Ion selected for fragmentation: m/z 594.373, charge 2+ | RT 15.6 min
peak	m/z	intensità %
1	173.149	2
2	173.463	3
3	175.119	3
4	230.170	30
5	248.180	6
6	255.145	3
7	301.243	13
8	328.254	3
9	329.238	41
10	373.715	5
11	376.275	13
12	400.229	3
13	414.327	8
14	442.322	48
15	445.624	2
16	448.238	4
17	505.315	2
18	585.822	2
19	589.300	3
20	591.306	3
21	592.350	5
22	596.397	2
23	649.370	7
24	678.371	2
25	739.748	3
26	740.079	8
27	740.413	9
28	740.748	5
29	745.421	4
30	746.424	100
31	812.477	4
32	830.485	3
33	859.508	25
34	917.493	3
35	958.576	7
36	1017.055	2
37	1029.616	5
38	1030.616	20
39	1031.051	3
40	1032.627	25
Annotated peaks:
mz,ion
376.28,y1
505.32,y2
592.35,y3
649.37,y4
746.42,y5
373.72,y5²⁺
859.51,y6
329.24,b1
442.32,b2
596.40,b4
812.48,b6
301.24,a1
414.33,a2
230.17,tag ion
Putative peptide: [TMT6plex]-VIPGSEK[TMT6plex] (99%)
PTMs: a TMT 6/10/11-plex tag on the N-terminus and a TMT 6/10/11-plex tag on K7
Elemental formula: C48[13C]8H96N10[15N]2O15
Explained intensity: 69%
Bond coverage: 6 of 6
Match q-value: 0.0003
Protein match: Large ribosomal subunit protein mL45 (CTHT_0011970, G0S113)
Position in protein: 249-255
Stretches of unproven order: none

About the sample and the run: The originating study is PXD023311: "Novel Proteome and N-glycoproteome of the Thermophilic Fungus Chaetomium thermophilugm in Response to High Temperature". The sample is from Thermochaetoides thermophila. Experimental condition: strain: CGMCC 3.17990; material: mycelium; medium: CCM medium; time: 3 days growth; temperature: 30, 50 and 55 °C mixed in one TMT set; fraction: 6. The sample was digested using trypsin. Setup: Q Exactive Plus, HCD.